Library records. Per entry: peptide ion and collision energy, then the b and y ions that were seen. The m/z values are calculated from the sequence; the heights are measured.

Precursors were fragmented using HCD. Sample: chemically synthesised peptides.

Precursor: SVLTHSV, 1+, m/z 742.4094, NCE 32
187.108 : 20 [b2+]
342.177 : 100 [y3+]
401.239 : 14 [b4+]
443.225 : 40 [y4+]
538.298 : 38 [b5+]
556.309 : 26 [y5+]
625.330 : 40 [b6+]

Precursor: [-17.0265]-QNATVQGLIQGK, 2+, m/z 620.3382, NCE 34
147.113 : 14 [y1+]
204.134 : 52 [y2+]
226.082 : 22 [b2+]
297.119 : 33 [b3+]
332.193 : 64 [y3+]
372.224 : 2 [y7++]
398.167 : 76 [b4+]
445.277 : 48 [y4+]
497.235 : 14 [b5+]
558.361 : 8 [y5+]
615.382 : 100 [y6+]
625.294 : 4 [b6+]
682.315 : 30 [b7+]
743.441 : 69 [y7+]
795.400 : 2 [b8+]
842.509 : 33 [y8+]
943.557 : 9 [y9+]

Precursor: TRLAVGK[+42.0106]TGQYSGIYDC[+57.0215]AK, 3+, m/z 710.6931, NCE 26
147.113 : 5 [y1+]
218.150 : 3 [y2+]
378.181 : 11 [y3+]
384.740 : 13 [b7++]
435.264 : 12 [b8++]
442.277 : 14 [b4+]
463.775 : 10 [b9++]
493.208 : 15 [y4+]
527.804 : 18 [b10++]
538.740 : 4 [y9++]
541.346 : 30 [b5+]
598.367 : 3 [b6+]
609.336 : 30 [b11++]
656.271 : 46 [y5+]
681.362 : 4 [b13++]
768.473 : 39 [b7+]
769.355 : 8 [y6+]
826.376 : 64 [y7+]
869.520 : 20 [b8+]
913.408 : 100 [y8+]
926.542 : 17 [b9+]
992.483 : 4 [b18++]
1054.600 : 41 [b10+]
1076.472 : 61 [y9+]
1204.530 : 5 [y10+]
1217.664 : 5 [b11+]
1261.552 : 15 [y11+]
1361.717 : 10 [b13+]
1362.599 : 5 [y12+]

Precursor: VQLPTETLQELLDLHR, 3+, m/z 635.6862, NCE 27
175.119 : 4 [y1+]
228.134 : 72 [b2+]
312.178 : 5 [y2+]
341.218 : 15 [b3+]
425.262 : 6 [y3+]
540.289 : 9 [y4+]
619.349 : 2 [y10++]
653.373 : 8 [y5+]
683.870 : 3 [y11++]
734.394 : 6 [y12++]
766.457 : 6 [y6+]
769.409 : 1 [b7+]
782.920 : 100 [y13++]
839.462 : 62 [y14++]
895.500 : 12 [y7+]
903.491 : 1 [y15++]
1023.558 : 8 [y8+]
1136.642 : 3 [y9+]
1237.690 : 3 [y10+]
1366.733 : 1 [y11+]

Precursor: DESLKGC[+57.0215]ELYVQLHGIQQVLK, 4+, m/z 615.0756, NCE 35
147.113 : 63 [y1+]
244.166 : 6 [y4++]
245.077 : 100 [b2+]
260.197 : 45 [y2+]
332.109 : 14 [b3+]
359.265 : 10 [y3+]
395.674 : 2 [b7++]
445.193 : 3 [b4+]
460.195 : 8 [b8++]
461.777 : 34 [y8++]
475.945 : 2 [y12+++]
487.324 : 5 [y4+]
582.348 : 19 [y10++]
609.998 : 2 [y15+++]
631.883 : 42 [y11++]
671.703 : 32 [y17+++]
709.398 : 9 [y18+++]
713.414 : 50 [y12++]
728.466 : 5 [y6+]
738.409 : 33 [y19+++]
769.956 : 11 [y13++]
785.488 : 32 [y7+]
790.340 : 5 [b7+]
834.478 : 5 [y14++]
914.493 : 5 [y15++]
919.383 : 15 [b8+]
922.547 : 26 [y8+]
943.004 : 18 [y16++]
1007.051 : 6 [y17++]
1032.467 : 4 [b9+]
1035.631 : 9 [y9+]
1163.690 : 2 [y10+]

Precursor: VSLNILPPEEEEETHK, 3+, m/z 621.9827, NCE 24
187.108 : 7 [b2+]
414.235 : 4 [b4+]
527.319 : 6 [b5+]
564.246 : 4 [y9++]
612.773 : 100 [y10++]
640.403 : 3 [b6+]
669.315 : 43 [y11++]
725.857 : 8 [y12++]
782.878 : 12 [y13++]
839.420 : 7 [y14++]
882.936 : 5 [y15++]
901.390 : 2 [y7+]
1127.485 : 7 [y9+]
1224.538 : 24 [y10+]
1337.622 : 3 [y11+]

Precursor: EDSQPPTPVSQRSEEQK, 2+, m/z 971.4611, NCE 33
147.113 : 1 [y1+]
245.077 : 3 [b2+]
275.171 : 3 [y2+]
332.109 : 2 [b3+]
404.214 : 1 [y3+]
460.167 : 3 [b4+]
557.220 : 1 [b5+]
594.304 : 2 [y10++]
620.289 : 1 [y5+]
644.828 : 2 [y11++]
693.355 : 4 [y12++]
741.881 : 100 [y13++]
755.321 : 1 [b7+]
776.390 : 1 [y6+]
849.426 : 6 [y15++]
991.480 : 7 [y8+]
1187.601 : 15 [y10+]
1288.649 : 2 [y11+]
1385.702 : 9 [y12+]
1482.755 : 13 [y13+]